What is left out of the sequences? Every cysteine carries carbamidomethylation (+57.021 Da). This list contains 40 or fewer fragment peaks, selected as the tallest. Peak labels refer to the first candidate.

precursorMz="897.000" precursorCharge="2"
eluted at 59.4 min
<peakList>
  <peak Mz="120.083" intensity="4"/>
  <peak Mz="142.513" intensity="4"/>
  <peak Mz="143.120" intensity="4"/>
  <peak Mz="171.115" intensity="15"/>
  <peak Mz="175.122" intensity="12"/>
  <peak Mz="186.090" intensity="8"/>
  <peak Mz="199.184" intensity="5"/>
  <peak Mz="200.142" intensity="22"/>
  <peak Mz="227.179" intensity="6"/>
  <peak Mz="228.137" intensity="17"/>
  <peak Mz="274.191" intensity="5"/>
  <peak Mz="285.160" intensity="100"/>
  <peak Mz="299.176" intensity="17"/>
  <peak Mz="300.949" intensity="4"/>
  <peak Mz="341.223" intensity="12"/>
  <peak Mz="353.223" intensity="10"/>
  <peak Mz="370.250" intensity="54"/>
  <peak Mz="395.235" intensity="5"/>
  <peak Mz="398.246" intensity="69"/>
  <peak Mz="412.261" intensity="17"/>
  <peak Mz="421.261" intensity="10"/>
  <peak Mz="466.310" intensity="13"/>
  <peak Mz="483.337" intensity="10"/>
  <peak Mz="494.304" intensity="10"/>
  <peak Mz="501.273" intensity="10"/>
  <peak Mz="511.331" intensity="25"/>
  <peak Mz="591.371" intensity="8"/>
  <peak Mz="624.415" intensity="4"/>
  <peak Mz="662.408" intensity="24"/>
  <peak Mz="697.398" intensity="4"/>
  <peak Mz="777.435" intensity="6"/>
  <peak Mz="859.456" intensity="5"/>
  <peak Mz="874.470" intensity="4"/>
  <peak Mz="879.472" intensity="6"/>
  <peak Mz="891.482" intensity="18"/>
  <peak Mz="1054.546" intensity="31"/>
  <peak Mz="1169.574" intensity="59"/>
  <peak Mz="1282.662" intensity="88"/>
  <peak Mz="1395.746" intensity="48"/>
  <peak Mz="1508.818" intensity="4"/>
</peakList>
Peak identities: 175.12 [y(1)+ +R]; 274.19 [y(2)+ +V]; 421.26 [y(3)+ +F]; 591.37 [y(5)+ +GL]; 662.41 [y(6)+ +A]; 777.44 [y(7)+ +D]; 891.48 [y(8)+ +N]; 1054.55 [y(9)+ +Y]; 1169.57 [y(10)+ +D]; 1282.66 [y(11)+ +I]; 1395.75 [y(12)+ +I]; 171.12 [b(2)+ +VA]; 285.16 [b(3)+ +N]; 398.25 [b(4)+ +I]; 511.33 [b(5)+ +I]; 624.42 [b(6)+ +I]; 494.30 [b(5)-NH3+]; 143.12 [a(2)+]; 370.25 [a(4)+]; 483.34 [a(5)+]; 186.09 [int. AN]; 199.18 [int. II-CO]; 200.14 [int. NI-CO]; 227.18 [int. II]; 228.14 [int. NI]; 299.18 [int. ANI]; 341.22 [int. NII]; 412.26 [int. ANII]; 120.08 [imm F]
Peptide candidates: {"VANIIIDYNDAGLFVR": "99%"}
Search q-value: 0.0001; Protein: DUF779 domain-containing protein (BTBSAS_160029, A0A1D2LQ05); Observed mass: 1791.985 Da; Residues whose order the peaks leave open: V1-A2, G12-L13

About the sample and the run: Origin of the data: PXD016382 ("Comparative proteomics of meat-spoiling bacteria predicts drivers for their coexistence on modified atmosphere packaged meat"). Conditions of this sample: material: bacterial cells; medium: meat simulation medium; time: exponential growth phase. Cleavage enzyme: trypsin. Acquisition: HCD on Q Exactive HF-X.